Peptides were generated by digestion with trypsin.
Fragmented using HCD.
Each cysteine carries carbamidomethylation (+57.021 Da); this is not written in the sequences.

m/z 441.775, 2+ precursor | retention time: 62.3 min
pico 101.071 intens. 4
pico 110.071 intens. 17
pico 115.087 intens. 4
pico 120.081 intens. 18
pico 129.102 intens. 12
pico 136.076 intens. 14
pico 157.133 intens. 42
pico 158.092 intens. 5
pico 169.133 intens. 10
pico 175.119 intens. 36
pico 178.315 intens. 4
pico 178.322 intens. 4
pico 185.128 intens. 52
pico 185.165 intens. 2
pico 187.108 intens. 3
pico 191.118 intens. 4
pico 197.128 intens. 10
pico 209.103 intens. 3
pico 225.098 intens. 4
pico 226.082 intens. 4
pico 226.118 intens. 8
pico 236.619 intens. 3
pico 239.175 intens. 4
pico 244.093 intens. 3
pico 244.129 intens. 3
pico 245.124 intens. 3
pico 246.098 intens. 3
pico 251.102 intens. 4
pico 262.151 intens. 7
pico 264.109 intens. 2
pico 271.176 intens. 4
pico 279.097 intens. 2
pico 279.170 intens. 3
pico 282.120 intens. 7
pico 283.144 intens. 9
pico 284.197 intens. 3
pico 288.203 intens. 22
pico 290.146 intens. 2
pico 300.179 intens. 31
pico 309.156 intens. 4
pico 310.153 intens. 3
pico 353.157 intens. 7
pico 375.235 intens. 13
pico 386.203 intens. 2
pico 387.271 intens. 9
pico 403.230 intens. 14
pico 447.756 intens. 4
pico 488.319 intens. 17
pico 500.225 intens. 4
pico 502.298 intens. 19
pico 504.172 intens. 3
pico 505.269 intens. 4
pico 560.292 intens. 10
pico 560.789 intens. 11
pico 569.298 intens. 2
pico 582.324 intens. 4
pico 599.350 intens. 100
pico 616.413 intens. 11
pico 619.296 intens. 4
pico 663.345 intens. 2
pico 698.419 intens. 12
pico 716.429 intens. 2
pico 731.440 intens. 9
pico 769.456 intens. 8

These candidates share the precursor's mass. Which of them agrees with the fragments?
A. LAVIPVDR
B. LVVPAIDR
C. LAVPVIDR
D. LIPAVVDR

C
For the b and y ions, the match counts are 8 for A, 4 for B, 10 for C and 3 for D.

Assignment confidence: very likely, 95%
Annotated peaks: 599.350 [y5], 185.128 [b2], 157.133 [a2], 175.119 [y1], 300.179 [y5^2], 502.298 [y4], 403.230 [y3], 698.419 [y6], 197.128 [internal-VP], 169.133 [internal-VP-CO], 769.456 [y7], 158.092 [y1-NH3], 582.324 [y5-NH3], 284.197 [b3], 386.203 [y3-NH3], 290.146 [y2]